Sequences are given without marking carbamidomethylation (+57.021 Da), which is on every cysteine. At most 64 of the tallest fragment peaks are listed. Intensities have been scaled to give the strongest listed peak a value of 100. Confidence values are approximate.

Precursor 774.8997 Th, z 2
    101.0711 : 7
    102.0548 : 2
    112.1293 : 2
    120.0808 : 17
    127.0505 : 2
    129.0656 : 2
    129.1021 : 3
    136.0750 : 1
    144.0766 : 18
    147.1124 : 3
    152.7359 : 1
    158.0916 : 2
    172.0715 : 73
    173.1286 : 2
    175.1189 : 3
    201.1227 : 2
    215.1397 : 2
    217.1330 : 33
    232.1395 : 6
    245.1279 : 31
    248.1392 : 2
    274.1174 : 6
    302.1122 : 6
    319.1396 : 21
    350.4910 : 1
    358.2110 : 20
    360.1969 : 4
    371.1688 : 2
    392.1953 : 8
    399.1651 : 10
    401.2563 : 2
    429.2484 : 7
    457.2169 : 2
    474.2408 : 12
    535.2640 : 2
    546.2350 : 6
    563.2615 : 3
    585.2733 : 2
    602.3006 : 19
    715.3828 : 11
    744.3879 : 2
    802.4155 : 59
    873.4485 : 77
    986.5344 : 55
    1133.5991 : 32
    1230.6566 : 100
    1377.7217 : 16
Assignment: (carb)-QFPFLASIQNQGR [probable]
PTMs: carbamylation on the N-terminus; Chemical formula: C69H105N21O20; Precursor error: +0.2 ppm; Bonds covered: 12 of 12; Stretches of unproven order: none
Assignments: {"Imm-Q": 101.0711, "Imm-F": 120.0808, "a1": 144.0766, "y1-NH3": 158.0916, "b1": 172.0715, "int. SI-CO": 173.1286, "y1": 175.1189, "int. SI": 201.1227, "int. FP-CO": 217.1330, "y2": 232.1395, "int. FP": 245.1279, "b2-NH3": 302.1122, "b2": 319.1396, "int. PFL": 358.2110, "y3": 360.1969, "int. QNQ": 371.1688, "int. FPF": 392.1953, "b3-NH3": 399.1651, "int. PFLA": 429.2484, "y4-NH3": 457.2169, "y4": 474.2408, "a4": 535.2640, "b4-NH3": 546.2350, "b4": 563.2615, "y5-NH3": 585.2733, "y5": 602.3006, "y6": 715.3828, "y7": 802.4155, "y8": 873.4485, "y9": 986.5344, "y10": 1133.5991, "y11": 1230.6566, "y12": 1377.7217}

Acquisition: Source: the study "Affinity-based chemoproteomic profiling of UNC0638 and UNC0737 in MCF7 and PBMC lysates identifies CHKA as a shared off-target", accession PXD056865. Taxon: Homo sapiens. Sample details: strain: peripheral blood mononuclear cells; material: whole cell lysate; extract: affinity pull-down on immobilised UNC0965 (biotinylated UNC0638). Cleaved with trypsin. The spectra were recorded on Q Exactive. Fragments with a clear isotope pattern were recalculated as singly charged ions.